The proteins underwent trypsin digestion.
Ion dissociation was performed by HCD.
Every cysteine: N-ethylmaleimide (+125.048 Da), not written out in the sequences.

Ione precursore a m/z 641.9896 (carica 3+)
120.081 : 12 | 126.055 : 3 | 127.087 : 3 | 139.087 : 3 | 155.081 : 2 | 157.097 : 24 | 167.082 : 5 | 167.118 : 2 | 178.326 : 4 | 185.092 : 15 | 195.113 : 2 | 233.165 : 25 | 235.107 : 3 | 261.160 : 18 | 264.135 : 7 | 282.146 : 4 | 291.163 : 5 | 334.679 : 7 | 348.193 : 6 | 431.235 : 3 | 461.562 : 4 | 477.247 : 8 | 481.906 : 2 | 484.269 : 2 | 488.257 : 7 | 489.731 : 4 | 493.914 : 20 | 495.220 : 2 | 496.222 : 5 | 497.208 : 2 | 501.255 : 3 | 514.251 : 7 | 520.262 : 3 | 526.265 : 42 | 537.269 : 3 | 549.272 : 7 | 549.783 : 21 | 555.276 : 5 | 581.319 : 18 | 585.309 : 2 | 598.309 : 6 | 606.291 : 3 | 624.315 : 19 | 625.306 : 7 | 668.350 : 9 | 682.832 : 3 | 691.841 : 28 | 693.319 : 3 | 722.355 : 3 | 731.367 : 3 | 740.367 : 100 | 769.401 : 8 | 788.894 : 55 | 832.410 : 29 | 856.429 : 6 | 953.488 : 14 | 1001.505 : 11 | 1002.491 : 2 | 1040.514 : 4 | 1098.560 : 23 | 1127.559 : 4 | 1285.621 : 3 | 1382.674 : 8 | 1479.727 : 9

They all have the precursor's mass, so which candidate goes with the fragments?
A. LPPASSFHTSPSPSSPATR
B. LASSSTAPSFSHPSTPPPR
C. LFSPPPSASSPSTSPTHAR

Answer: C

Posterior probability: 0.99
Marked peaks:
y15++: 740.367
y16++: 788.894
y16+++: 526.265
y17++: 832.410
y14++: 691.841
a2+: 233.165
internal-SP-CO: 157.097
b2+: 261.160
y5+: 581.319
internal-SP: 185.092
y9+: 953.488
F immonium: 120.081
y15+: 1479.727
y6+: 668.350
y9++: 477.247
y14+: 1382.674
y7+: 769.401
internal-SPP-H2O: 264.135
y6++: 334.679
b3+: 348.193
y8+: 856.429
y5++: 291.163
y11-H2O++: 555.276
internal-SP-H2O: 167.082
internal-SPP: 282.146
y11+: 1127.559
y10+: 1040.514
internal-PPPSAS: 537.269
y14-H2O++: 682.832
y13+: 1285.621
internal-FS: 235.107
y15-H2O++: 731.367
internal-PP: 195.113
internal-PP-CO: 167.118
y4+: 484.269